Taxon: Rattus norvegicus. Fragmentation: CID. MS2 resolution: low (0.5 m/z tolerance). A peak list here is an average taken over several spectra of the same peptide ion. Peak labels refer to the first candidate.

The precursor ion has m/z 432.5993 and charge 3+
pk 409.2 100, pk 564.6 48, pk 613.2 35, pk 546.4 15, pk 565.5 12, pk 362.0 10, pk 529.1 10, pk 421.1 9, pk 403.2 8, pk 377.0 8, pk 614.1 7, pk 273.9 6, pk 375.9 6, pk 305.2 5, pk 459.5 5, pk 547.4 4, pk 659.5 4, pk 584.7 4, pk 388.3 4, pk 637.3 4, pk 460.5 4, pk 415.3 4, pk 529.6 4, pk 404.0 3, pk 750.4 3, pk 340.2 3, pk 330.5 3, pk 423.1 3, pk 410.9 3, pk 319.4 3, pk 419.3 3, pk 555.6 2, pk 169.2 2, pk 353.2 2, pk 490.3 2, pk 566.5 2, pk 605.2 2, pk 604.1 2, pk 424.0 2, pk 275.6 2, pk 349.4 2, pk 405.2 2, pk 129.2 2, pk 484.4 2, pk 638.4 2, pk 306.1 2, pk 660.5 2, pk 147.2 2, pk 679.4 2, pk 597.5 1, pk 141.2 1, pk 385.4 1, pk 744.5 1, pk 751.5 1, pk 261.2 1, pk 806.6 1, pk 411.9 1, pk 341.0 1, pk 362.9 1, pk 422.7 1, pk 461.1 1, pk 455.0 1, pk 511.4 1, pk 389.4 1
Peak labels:
y3 +LKK	388.3
y5 +SA	546.4
y6 +L	659.5
y9^2+ +HIF	529.1
y10^2+ +A	564.6
y11^2+ +P	613.2
y11^3+	409.2
b2 +AP	169.2
b5 +AHI	490.3
b6 +F	637.3
b6^2+	319.4
b7 +L	750.4
b8^2+ +S	419.3
y3 13C	389.4
y5 13C	547.4
b6 13C	638.4
y6 13C	660.5
b7 13C	751.5
Proposed peptide: APAHIFLSALKK
P(correct): 0.99
PTMs: none
Backbone bonds with an ion: 8 of 11
Order taken from the database: H4-I5, L10-K12